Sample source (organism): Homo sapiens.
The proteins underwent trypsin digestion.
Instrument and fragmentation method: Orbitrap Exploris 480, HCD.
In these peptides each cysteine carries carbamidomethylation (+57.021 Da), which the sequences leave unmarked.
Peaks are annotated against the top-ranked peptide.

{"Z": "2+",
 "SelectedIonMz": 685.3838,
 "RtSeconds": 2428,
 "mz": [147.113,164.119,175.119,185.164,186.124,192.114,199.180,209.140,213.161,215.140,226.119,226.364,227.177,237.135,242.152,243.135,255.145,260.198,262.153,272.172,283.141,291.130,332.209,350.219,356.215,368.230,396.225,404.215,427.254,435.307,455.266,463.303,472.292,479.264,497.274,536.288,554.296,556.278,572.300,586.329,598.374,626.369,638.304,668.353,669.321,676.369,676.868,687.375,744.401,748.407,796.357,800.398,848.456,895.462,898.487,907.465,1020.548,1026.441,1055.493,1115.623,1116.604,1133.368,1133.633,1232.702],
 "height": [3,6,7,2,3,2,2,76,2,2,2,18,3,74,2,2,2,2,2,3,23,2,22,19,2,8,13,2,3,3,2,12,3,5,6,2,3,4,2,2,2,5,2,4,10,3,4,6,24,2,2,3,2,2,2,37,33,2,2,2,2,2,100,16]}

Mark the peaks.
175.12 -> y1, 185.16 -> internal VL-CO, 199.18 -> internal LL-CO, 209.14 -> a2, 213.16 -> internal VL, 227.18 -> internal LL, 237.14 -> b2, 262.15 -> y2, 332.21 -> b3-H2O, 350.22 -> b3, 435.31 -> a4, 455.27 -> y4-NH3, 463.30 -> b4, 472.29 -> y4, 586.33 -> y5, 598.37 -> a5, 626.37 -> b5, 676.87 -> precursor-NH3^2+, 687.38 -> y6, 744.40 -> y7, 898.49 -> b8, 907.47 -> y8, 1020.55 -> y9, 1115.62 -> y10-H2O, 1116.60 -> y10-NH3, 1133.63 -> y10, 1232.70 -> y11

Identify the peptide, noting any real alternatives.
HVLLYGTNPLSR [very strong, 99%]

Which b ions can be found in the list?
b2, b3, b4, b5 and b8.

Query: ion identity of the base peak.
It is y10 at m/z 1133.633: the last 10 residues (LLYGTNPLSR), charge 1+.

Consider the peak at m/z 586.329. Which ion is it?
m/z 586.329 is identified as y5, representing the last 5 residues (NPLSR), charge 1+.